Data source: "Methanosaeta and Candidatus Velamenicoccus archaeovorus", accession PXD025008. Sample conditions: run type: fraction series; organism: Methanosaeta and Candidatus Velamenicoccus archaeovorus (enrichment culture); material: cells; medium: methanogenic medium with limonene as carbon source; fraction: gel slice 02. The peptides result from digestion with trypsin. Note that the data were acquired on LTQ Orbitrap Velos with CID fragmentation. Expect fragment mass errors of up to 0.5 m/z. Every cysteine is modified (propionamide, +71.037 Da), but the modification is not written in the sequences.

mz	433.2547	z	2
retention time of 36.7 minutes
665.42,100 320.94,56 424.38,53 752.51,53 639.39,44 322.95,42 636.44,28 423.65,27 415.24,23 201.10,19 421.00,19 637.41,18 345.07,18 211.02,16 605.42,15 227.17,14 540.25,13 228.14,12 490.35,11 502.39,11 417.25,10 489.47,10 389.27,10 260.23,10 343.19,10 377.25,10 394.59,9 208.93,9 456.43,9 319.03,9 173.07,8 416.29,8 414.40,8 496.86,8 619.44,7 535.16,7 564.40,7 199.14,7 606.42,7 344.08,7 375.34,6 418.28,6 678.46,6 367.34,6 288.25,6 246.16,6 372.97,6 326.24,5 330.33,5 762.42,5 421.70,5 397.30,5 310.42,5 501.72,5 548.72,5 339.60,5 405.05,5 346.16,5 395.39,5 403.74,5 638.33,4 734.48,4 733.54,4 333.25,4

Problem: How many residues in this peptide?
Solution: 7 residues in total.

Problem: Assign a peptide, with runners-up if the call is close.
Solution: ISYIEIK
Posterior probability: 0.95
Also possible: none close

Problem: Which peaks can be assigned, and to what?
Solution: 173.07: a2 | 201.10: b2 | 260.23: y2 | 333.25: y5²⁺ | 389.27: y3 | 424.38: parent-H2O²⁺ | 502.39: y4 | 665.42: y5 | 734.48: y6-H2O | 752.51: y6

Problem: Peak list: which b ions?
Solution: b2.